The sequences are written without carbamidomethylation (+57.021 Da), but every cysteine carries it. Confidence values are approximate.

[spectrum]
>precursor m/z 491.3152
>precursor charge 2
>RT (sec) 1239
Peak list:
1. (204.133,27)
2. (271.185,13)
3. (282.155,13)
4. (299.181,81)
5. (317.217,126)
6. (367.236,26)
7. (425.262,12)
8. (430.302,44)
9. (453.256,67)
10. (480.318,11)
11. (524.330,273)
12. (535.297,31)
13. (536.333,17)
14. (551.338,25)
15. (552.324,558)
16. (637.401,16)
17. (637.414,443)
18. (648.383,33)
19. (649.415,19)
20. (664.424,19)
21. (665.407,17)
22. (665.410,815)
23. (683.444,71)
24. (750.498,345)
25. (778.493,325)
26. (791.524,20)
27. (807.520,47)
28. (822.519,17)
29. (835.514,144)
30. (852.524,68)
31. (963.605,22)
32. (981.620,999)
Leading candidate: AARPGVIIGK - secure
Mods: none | Calculated mass: 980.6131 Da | Explained intensity: 95% | Backbone bonds with an ion: 6 of 9 | Source protein: Small ribosomal subunit protein uS3 (rpsC, B8H4E0) | Species: Caulobacter vibrioides | Order not shown by the fragments: A1-R3, P4-G5
Fragment assignments: 204.133 [y2+]; 271.185 [a3+]; 282.155 [b3-NH3+]; 299.181 [b3+]; 317.217 [y3+]; 367.236 [int. PGVI]; 425.262 [a5+]; 430.302 [y4+]; 453.256 [b5+]; 480.318 [int. PGVII]; 524.330 [a6+]; 535.297 [b6-NH3+]; 552.324 [b6+]; 637.414 [a7+]; 648.383 [b7-NH3+]; 665.410 [b7+]; 683.444 [y7+]; 750.498 [a8+]; 778.493 [b8+]; 807.520 [a9+]; 822.519 [y8-NH3+]; 835.514 [b9+]; 981.620 [precursor+]

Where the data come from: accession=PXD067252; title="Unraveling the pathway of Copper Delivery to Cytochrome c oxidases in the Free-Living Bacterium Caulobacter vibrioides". Taxon: Caulobacter vibrioides NA1000. Recorded for this sample: strain: NA1000; material: whole cells. Proteolysis was carried out with trypsin. Instrument used: timsTOF Pro.